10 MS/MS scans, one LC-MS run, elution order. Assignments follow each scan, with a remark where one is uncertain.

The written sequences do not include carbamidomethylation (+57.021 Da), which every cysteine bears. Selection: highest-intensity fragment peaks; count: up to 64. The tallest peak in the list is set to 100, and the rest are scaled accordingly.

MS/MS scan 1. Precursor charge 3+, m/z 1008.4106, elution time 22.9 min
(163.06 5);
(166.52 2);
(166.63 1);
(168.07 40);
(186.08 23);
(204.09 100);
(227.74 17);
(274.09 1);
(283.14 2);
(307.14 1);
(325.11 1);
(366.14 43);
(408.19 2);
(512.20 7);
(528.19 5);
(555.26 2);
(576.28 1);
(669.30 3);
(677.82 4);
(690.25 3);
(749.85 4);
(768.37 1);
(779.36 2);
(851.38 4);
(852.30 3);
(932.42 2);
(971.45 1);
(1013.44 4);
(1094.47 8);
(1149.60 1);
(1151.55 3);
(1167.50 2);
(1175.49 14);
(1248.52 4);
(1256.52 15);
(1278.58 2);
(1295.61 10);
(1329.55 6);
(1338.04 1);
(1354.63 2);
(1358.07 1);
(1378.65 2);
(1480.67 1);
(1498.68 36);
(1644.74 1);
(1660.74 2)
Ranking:
- GSPGQTVN[+1727.6130]FTCK (0.90)
Precursor error: -0.2 ppm | Intensity explained: 77%
Peaks accounted for: 168.07 HexNAc-2H2O; 186.08 HexNAc-H2O; 204.09 HexNAc; 283.14 int PGQ; 307.14 y2; 366.14 HexHexNAc; 408.19 y3; 512.20 HexHexNAcFuc; 528.19 Hex2HexNAc; 555.26 y4; 576.28 y10++; 669.30 y5; 749.85 Y1++; 768.37 y6; 851.38 Y2++; 932.42 Y3++; 971.45 b10-H2O; 1013.44 Y4++; 1094.47 Y5++; 1151.55 y10; 1295.61 Y0; 1498.68 Y1; 1644.74 Y1+Fuc

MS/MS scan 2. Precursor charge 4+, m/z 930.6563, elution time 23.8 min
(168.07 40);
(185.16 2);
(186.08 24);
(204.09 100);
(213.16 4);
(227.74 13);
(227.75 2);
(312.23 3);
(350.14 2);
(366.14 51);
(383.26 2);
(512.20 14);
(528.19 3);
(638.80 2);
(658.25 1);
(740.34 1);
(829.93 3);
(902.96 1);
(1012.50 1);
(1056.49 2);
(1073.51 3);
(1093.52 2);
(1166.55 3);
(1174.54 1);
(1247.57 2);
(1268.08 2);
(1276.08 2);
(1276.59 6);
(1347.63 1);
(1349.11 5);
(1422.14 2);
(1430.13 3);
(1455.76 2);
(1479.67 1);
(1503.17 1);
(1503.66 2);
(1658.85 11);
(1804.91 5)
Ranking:
- VLVAPPSEEANTTK plus an N-glycan near 2264 Da; its composition is open (0.90)
Peaks accounted for: 168.07 HexNAc-2H2O; 185.16 a2; 186.08 HexNAc-H2O; 204.09 HexNAc; 213.16 b2; 312.23 b3; 366.14 HexHexNAc; 383.26 b4; 512.20 HexHexNAcFuc; 528.19 Hex2HexNAc; 829.93 Y1++; 902.96 Y1+Fuc++; 1012.50 Y3++; 1056.49 y10-NH3; 1073.51 y10; 1093.52 Y4++; 1174.54 Y5++; 1455.76 Y0; 1658.85 Y1; 1804.91 Y1+Fuc

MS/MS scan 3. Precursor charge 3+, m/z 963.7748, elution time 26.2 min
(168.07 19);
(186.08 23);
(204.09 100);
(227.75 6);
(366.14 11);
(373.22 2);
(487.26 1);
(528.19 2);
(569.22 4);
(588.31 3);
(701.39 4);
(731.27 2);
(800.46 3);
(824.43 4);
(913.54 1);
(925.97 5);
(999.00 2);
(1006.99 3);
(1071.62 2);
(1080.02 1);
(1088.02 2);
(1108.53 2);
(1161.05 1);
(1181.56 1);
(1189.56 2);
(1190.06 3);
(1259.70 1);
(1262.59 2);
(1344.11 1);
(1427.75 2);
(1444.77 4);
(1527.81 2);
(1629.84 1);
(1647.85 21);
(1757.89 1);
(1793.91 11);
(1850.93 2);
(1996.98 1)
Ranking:
- AN[+1444.5339]STGTLVITNPTR (0.90)
Precursor error: +0.2 ppm | Intensity explained: 88%
Peaks accounted for: 168.07 HexNAc-2H2O; 186.08 HexNAc-H2O; 204.09 HexNAc; 366.14 HexHexNAc; 373.22 y3; 487.26 y4; 528.19 Hex2HexNAc; 588.31 y5; 701.39 y6; 800.46 y7; 824.43 Y1++; 913.54 y8; 925.97 Y2++; 999.00 Y2+Fuc++; 1006.99 Y3++; 1071.62 y10; 1088.02 Y4++; 1259.70 y12; 1444.77 Y0; 1647.85 Y1; 1793.91 Y1+Fuc; 1850.93 Y2; 1996.98 Y2+Fuc

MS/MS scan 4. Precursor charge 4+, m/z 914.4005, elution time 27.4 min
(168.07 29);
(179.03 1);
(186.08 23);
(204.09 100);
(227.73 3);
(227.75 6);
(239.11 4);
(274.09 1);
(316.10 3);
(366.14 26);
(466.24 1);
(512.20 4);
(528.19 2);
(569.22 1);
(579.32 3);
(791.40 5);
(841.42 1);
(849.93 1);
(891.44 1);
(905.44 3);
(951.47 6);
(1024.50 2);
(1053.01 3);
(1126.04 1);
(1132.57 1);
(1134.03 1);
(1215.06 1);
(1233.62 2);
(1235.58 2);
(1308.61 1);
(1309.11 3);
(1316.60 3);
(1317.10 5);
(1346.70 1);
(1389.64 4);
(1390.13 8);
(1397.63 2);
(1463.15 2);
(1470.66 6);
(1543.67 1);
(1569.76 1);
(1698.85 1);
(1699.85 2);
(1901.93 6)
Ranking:
- THNLTNLNPDLQYR with an N-glycan of about 1956 Da, composition not settled (0.90)
Peaks accounted for: 168.07 HexNAc-2H2O; 186.08 HexNAc-H2O; 204.09 HexNAc; 239.11 b2; 366.14 HexHexNAc; 466.24 b4; 512.20 HexHexNAcFuc; 528.19 Hex2HexNAc; 579.32 y4; 791.40 y6; 849.93 Y0++; 905.44 y7; 951.47 Y1++; 1024.50 Y1+Fuc++; 1053.01 Y2++; 1126.04 Y2+Fuc++; 1132.57 y9; 1134.03 Y3++; 1215.06 Y4++; 1233.62 b11; 1346.70 y11; 1698.85 Y0; 1699.85 Y0 13C; 1901.93 Y1

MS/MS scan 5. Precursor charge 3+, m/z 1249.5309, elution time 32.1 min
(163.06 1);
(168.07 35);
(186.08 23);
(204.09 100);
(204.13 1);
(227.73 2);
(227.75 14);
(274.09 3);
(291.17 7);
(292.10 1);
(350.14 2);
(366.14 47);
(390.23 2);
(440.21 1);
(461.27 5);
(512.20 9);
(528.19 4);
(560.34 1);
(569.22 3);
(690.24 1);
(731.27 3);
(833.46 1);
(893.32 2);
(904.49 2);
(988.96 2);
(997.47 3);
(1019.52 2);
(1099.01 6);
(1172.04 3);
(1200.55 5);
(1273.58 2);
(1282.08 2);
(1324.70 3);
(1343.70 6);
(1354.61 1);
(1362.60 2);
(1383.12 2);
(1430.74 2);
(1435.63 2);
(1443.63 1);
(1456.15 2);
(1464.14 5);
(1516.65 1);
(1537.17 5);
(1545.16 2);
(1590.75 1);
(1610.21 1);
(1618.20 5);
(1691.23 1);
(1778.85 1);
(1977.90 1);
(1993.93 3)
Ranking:
- TNSTCSPNLDACLVAVSGK carrying about 1753 Da of N-glycan of unsettled composition (0.90)
Peaks accounted for: 168.07 HexNAc-2H2O; 186.08 HexNAc-H2O; 204.09 HexNAc; 204.13 y2; 291.17 y3; 366.14 HexHexNAc; 390.23 y4; 440.21 int PNLD; 461.27 y5; 512.20 HexHexNAcFuc; 528.19 Hex2HexNAc; 560.34 y6; 731.27 b7-NH3; 833.46 y8; 904.49 y9; 997.47 Y0++; 1019.52 y10; 1099.01 Y1++; 1172.04 Y1+Fuc++; 1200.55 Y2++; 1273.58 Y2+Fuc++; 1343.70 y13; 1362.60 Y4++; 1430.74 y14; 1443.63 Y5++; 1516.65 b14-NH3; 1590.75 y15; 1778.85 y17; 1993.93 Y0

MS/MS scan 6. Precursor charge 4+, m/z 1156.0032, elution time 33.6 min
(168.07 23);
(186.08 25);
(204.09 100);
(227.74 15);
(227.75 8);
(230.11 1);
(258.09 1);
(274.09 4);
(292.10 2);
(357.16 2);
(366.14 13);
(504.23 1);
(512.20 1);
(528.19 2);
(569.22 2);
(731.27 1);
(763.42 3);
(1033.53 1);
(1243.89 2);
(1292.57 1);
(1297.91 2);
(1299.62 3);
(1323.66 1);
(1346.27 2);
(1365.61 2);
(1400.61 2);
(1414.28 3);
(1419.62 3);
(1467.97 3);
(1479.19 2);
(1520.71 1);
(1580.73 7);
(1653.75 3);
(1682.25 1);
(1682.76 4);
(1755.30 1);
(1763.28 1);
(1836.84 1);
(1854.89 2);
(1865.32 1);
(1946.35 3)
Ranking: none found

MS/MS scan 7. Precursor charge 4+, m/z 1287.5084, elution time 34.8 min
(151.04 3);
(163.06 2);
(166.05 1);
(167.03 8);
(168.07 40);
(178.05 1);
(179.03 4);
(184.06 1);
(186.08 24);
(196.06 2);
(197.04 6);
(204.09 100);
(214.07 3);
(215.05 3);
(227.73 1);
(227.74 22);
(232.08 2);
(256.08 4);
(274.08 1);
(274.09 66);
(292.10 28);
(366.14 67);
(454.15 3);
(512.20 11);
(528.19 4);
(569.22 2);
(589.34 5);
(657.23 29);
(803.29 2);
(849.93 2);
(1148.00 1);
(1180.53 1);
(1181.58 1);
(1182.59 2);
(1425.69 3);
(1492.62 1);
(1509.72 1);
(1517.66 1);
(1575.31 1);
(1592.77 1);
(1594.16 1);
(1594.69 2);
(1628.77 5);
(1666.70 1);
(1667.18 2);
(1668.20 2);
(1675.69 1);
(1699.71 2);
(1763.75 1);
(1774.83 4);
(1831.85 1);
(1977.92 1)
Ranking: unassigned

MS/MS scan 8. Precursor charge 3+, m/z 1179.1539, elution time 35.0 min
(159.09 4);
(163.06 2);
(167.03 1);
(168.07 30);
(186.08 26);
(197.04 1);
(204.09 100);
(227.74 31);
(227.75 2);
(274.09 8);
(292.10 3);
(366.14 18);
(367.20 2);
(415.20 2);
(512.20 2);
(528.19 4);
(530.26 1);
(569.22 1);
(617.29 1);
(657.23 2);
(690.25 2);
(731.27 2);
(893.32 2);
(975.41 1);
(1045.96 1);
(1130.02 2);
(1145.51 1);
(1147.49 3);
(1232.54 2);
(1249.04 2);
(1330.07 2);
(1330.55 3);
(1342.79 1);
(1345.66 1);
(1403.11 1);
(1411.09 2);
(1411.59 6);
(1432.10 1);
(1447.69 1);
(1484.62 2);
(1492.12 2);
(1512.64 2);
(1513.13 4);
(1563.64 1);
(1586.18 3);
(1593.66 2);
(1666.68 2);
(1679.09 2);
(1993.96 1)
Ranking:
- LDWLGNCSGLNDESYGYK carrying about 1445 Da of N-glycan of unsettled composition (0.90)
Peaks accounted for: 159.09 immonium W; 168.07 HexNAc-2H2O; 186.08 HexNAc-H2O; 204.09 HexNAc; 366.14 HexHexNAc; 367.20 y3; 415.20 b3; 512.20 HexHexNAcFuc; 528.19 Hex2HexNAc; 530.26 y4; 617.29 y5; 975.41 y8; 1045.96 Y0++; 1145.51 y10; 1147.49 Y1++; 1232.54 y11; 1249.04 Y2++; 1330.07 Y3++; 1411.09 Y4++; 1411.59 Y4++ 13C; 1492.12 Y5++; 1563.64 y14

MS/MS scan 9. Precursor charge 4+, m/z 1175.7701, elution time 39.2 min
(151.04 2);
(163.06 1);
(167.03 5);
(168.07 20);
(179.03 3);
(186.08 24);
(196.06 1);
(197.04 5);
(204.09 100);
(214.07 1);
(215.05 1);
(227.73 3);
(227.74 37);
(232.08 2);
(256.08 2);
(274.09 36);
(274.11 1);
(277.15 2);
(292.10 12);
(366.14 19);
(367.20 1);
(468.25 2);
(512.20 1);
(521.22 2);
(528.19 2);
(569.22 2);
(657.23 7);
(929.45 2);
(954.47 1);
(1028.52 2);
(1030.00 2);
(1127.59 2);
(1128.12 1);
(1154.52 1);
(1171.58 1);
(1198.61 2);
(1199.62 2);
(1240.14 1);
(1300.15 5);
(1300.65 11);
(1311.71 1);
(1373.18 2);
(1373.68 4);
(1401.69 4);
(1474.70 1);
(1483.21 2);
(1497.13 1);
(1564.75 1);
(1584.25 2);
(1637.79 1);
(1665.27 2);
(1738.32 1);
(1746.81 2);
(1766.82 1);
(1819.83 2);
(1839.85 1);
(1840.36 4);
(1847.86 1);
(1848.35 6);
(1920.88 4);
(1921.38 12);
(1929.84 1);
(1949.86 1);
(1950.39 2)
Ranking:
- YIITWDHVVALSN[+2303.8409]ESTVTGYK (0.90)
Precursor error: +0.9 ppm | Intensity explained: 67%
Peaks accounted for: 168.07 HexNAc-2H2O; 186.08 HexNAc-H2O; 204.09 HexNAc; 274.09 NeuAc-H2O; 277.15 b2; 292.10 NeuAc; 366.14 HexHexNAc; 367.20 y3; 468.25 y4; 512.20 HexHexNAcFuc; 528.19 Hex2HexNAc; 657.23 HexHexNAcNeuAc; 929.45 b7; 1028.52 b8; 1127.59 b9; 1198.61 b10; 1199.62 b10 13C; 1300.15 Y1++; 1300.65 Y1++ 13C; 1311.71 b11; 1373.18 Y1+Fuc++; 1373.68 Y1+Fuc++ 13C; 1401.69 Y2++

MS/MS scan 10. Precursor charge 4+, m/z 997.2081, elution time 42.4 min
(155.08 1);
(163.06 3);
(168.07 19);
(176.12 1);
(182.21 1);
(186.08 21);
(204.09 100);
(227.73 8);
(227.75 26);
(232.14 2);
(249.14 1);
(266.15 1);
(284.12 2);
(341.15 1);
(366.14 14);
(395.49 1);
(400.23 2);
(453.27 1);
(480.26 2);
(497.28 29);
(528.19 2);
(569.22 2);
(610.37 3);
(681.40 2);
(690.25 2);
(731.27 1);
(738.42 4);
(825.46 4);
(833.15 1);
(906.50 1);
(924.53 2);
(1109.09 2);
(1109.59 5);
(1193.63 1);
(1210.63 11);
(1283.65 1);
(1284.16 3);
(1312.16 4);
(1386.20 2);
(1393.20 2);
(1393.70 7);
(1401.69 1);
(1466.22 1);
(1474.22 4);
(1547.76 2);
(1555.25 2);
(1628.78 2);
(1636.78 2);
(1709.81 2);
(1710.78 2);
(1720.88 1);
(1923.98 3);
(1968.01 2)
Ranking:
- IGPGEPLELLCN[+1768.6395]VSGALPPAGR (0.90)
Precursor error: +0.4 ppm | Intensity explained: 78%
Peaks accounted for: 155.08 int GP; 168.07 HexNAc-2H2O; 186.08 HexNAc-H2O; 204.09 HexNAc; 232.14 y2; 249.14 y5++; 266.15 int PPA; 284.12 int PGE; 341.15 int GPGE; 366.14 HexHexNAc; 400.23 y4; 453.27 int PLEL; 480.26 y5-NH3; 497.28 y5; 528.19 Hex2HexNAc; 610.37 y6; 681.40 y7; 738.42 y8; 825.46 y9; 906.50 b9; 924.53 y10; 1109.09 Y0++; 1109.59 Y0++ 13C; 1210.63 Y1++; 1283.65 Y1+Fuc++; 1284.16 Y1+Fuc++ 13C; 1312.16 Y2++; 1393.20 Y3++; 1474.22 Y4++; 1555.25 Y5++; 1720.88 b17; 1968.01 b20-H2O

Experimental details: Enzyme used for proteolysis: trypsin. Fragmentation = HCD.